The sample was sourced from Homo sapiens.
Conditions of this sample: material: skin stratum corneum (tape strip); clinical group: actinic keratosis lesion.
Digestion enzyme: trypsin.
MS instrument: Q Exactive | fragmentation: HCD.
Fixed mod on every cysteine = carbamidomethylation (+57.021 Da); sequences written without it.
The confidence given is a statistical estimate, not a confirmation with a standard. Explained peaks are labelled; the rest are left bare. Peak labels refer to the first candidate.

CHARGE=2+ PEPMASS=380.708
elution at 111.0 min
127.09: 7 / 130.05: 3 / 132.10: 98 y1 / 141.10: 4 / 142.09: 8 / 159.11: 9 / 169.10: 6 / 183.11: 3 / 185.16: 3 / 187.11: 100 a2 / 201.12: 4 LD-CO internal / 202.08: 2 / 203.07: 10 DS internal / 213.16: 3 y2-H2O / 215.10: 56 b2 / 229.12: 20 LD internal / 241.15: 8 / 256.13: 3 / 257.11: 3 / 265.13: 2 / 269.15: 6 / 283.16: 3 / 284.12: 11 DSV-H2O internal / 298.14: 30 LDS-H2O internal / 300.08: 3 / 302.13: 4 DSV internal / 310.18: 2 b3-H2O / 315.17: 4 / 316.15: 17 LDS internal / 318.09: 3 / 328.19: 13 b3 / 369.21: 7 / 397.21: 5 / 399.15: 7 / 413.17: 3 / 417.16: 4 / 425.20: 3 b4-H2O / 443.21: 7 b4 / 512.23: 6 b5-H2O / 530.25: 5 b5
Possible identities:
  DVLDSVL, 0.95
Modifications: none; Chemical formula: C33H57N7O13; Backbone bonds with an ion: 5 of 6; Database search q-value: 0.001; Taxon: Homo sapiens; Neutral mass: 759.401 Da; Stretches of unproven order: D1-V2